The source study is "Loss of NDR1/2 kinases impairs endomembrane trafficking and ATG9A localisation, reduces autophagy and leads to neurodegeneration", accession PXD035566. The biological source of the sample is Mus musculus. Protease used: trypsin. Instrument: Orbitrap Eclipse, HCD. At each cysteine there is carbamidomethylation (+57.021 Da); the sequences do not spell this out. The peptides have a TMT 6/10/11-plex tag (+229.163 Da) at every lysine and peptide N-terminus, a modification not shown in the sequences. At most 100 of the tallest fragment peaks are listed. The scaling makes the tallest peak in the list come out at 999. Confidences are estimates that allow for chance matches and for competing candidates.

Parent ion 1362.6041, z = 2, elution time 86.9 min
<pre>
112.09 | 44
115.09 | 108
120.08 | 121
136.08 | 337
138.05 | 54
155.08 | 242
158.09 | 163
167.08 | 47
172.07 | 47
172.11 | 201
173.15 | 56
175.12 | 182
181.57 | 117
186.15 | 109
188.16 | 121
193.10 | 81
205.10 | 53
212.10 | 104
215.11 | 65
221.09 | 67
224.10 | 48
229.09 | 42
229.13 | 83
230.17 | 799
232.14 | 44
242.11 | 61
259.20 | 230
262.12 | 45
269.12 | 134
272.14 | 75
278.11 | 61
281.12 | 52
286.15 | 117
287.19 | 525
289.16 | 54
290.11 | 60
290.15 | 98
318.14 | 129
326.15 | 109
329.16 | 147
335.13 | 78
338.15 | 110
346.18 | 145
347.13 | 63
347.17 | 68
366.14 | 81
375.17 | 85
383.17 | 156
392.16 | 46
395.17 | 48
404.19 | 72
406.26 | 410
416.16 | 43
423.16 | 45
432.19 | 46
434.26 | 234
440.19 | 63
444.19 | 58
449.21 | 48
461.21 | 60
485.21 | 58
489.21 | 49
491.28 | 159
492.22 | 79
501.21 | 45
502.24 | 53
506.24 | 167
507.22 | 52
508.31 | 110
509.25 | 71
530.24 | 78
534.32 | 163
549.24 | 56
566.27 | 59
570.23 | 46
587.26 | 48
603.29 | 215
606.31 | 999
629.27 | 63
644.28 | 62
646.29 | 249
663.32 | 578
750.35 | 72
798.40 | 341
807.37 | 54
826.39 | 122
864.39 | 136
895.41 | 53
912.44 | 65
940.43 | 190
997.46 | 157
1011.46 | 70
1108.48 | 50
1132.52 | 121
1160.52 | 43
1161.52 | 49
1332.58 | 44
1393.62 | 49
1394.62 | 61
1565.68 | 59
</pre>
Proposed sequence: GFGDGYNGYGGGPGGGNFGGSPGYGGGR
How sure: 99%
Could also be: none close
Species: Mus musculus
Measured neutral mass: 2723.194 Da
Residues whose order the peaks leave open: P13-N17, S21-P22
Fragment assignments: 112.09 imm. R-NH3; 120.08 imm. F; 136.08 imm. Y; 155.08 int GP; 158.09 y1-NH3; 172.07 int NG; 175.12 y1; 193.10 int GY-CO; 205.10 int FG; 212.10 int GGP; 215.11 y2-NH3; 221.09 int GY; 224.10 int GSP-H2O; 229.09 int GGN; 230.17 cleaved tag; 232.14 y2; 242.11 int GSP; 259.20 a1; 262.12 int NF; 269.12 int GGGP; 272.14 y3-NH3; 278.11 int YN; 287.19 b1; 289.16 y3; 318.14 int PGY; 329.16 y4-NH3; 335.13 int GYN; 346.18 y4; 375.17 int PGYG; 383.17 int PGGGN; 392.16 int GYNG; 406.26 a2; 432.19 int PGYGG; 434.26 b2; 489.21 int PGYGGG; 491.28 b3; 492.22 y5-NH3; 509.25 y5; 530.24 int PGGGNF; 549.24 y6-NH3; 566.27 y6; 606.31 b4; 646.29 y7-NH3; 663.32 b5; 750.35 y8; 798.40 a6; 807.37 y9; 826.39 b6; 864.39 y10; 912.44 a7; 940.43 b7; 997.46 b8; 1011.46 y11; 1108.48 y12-NH3; 1132.52 a9; 1160.52 b9; 1161.52 b9 isotope; 1393.62 y16; 1394.62 y16 isotope